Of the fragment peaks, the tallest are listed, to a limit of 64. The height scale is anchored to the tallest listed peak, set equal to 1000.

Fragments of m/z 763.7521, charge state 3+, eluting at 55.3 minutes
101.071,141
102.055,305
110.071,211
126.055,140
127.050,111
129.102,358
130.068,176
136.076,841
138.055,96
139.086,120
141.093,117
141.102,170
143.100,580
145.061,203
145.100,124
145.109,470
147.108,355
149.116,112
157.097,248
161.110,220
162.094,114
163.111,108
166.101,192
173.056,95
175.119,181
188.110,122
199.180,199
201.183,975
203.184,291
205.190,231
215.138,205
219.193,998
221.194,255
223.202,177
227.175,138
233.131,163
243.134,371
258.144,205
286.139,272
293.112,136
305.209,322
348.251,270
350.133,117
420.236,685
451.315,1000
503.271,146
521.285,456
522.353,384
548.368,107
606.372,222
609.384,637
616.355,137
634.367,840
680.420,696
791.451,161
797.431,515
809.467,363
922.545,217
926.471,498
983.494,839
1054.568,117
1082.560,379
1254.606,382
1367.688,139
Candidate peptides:
#1 (+304.21)-DTLYEGVN(+0.98)GLLEASAK(+304.21) | 0.95
Modified residues: an iTRAQ 8-plex tag on the N-terminus, deamidation on N8 and an iTRAQ 8-plex tag on K16 | Calculated mass: 2288.2361 Da | Intensity explained: 63% | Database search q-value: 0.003 | From protein: Large ribosomal subunit protein uL1 (RpL10Ab, Q9VTP4) | Taxon: Drosophila melanogaster | Precursor neutral mass: 2288.234 Da | Order not fixed by the main ion series: N8-G9
Ions assigned: 451.315 = y(1) | 136.076 = imm(Y) | 634.367 = b(3) | 983.494 = b(6) | 680.420 = y(4) | 420.236 = b(1) | 609.384 = y(3) | 797.431 = b(4) | 926.471 = b(5) | 521.285 = b(2) | 522.353 = y(2) | 1254.606 = b(9) | 1082.560 = b(7) | 243.134 = LE internal | 809.467 = y(5) | 129.102 = GV-CO internal | 305.209 = intact tag | 102.055 = imm(E) | 286.139 = EGV internal | 157.097 = GV internal | 606.372 = a(3) | 922.545 = y(6) | 215.138 = TL internal | 145.061 = N(+0.98)G-CO internal | 199.180 = LL-CO internal | 791.451 = y(5)-H2O | 503.271 = b(2)-H2O | 1367.688 = b(10) | 227.175 = LL internal | 616.355 = b(3)-H2O | 293.112 = YE internal | 350.133 = YEG internal | 1054.568 = a(7) | 173.056 = N(+0.98)G internal

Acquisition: Sample: Drosophila melanogaster. Recorded for this sample: material: male reproductive system (testis, accessory gland, ejaculatory duct, ejaculatory bulb); extract: TiO2 phosphopeptide enrichment; mixed conditions: Wolbachia wMel-infected and uninfected males, 3 replicates each. Peptides were produced with trypsin as the protease. MS instrument: Q Exactive HF | fragmentation: HCD.